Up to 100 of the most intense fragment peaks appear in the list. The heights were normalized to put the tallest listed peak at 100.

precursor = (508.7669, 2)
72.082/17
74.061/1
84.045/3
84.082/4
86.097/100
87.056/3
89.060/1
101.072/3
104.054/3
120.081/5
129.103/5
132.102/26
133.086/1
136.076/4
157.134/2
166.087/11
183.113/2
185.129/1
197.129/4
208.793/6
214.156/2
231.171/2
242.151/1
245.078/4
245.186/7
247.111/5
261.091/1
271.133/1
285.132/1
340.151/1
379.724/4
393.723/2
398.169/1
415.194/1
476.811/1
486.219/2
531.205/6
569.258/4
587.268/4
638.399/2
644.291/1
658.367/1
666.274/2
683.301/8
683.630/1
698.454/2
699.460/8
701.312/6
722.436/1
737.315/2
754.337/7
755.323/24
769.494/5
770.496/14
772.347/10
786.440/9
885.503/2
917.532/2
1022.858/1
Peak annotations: y(1) 132.102, y(2) 245.186, b(2) 242.151, b(4) 486.219, b(5) 587.268, b(6) 701.312, b(7) 772.347, b(3)-17 340.151, b(5)-18 569.258, b(6)-18 683.301, b(7)-18 754.337, b(7)-17 755.323, a(1) 101.072, a(2) 214.156, internal AL-28 157.134, internal AL 185.129, internal DE 245.078, immonium T 74.061, immonium E-18 84.045, immonium L/I 86.097, immonium N 87.056
Best hit: QLDETNALL
Confidence in the match: firm, 99%
PTMs: none
Molecular formula: C43H73N11O17
Intensity explained: 61%
From protein: Rho-associated protein kinase 2 (ROCK2, O75116)
Protein positions: 563-571
Protein's organism: Homo sapiens
Measured neutral mass: 1015.519 Da
Order not shown by the fragments: Q1-L2, D3-E4

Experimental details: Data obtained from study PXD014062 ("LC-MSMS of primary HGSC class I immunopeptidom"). The sample comes from Homo sapiens. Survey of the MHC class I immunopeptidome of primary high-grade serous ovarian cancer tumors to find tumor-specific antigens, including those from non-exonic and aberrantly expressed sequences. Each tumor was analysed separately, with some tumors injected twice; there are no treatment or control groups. The sample: material: ovarian tumor tissue; clinical group: high-grade serous ovarian carcinoma; extract: MHC class I immunoprecipitated peptides (W6/32). No enzymatic digestion preceded the measurement of these peptides. Analysis was carried out on Q Exactive HF.